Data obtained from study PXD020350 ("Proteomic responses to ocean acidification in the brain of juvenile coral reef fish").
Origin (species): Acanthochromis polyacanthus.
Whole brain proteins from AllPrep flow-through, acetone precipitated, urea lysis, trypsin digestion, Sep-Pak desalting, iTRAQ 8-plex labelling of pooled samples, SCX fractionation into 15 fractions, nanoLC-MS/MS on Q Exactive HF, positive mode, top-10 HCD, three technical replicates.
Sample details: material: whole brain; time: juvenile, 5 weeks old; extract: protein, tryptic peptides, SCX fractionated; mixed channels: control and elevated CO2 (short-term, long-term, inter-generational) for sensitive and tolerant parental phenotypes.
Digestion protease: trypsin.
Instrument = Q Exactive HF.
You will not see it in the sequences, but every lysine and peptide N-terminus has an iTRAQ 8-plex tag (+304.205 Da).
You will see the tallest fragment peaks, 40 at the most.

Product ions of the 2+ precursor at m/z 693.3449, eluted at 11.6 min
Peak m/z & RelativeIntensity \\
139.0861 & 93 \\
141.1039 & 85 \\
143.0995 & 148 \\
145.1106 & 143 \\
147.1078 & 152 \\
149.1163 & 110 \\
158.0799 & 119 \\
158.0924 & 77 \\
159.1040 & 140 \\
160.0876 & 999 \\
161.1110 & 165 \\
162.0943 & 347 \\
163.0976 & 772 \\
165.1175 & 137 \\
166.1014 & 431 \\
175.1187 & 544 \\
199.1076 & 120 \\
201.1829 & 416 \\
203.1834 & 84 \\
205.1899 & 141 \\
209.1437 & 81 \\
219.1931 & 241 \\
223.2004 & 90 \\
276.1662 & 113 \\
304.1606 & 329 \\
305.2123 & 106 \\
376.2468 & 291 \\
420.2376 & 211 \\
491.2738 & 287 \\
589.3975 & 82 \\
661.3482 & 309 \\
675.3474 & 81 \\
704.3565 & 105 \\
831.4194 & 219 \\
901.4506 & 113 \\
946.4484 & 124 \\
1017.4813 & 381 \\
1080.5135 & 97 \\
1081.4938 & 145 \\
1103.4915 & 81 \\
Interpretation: ADTM[+15.9949]TIEER [confident]
Modified residues: oxidation on M4; Formula: C49[13C]7H96N15[15N]O22S; Theoretical neutral mass: 1384.6811 Da; Precursor mass error: -4.2 ppm; Cleavages seen: 4 of 8; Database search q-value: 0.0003; Order not fixed by the main ion series: T3-E7
Peak assignments: {"y1-NH3": 158.0924, "y1": 175.1187, "y2": 304.1606, "tag ion": 305.2123, "b1": 376.2468, "b2": 491.2738, "precursor-CH4SO++": 661.3482, "y7-CH4SO": 831.4194, "y8-CH4SO": 946.4484}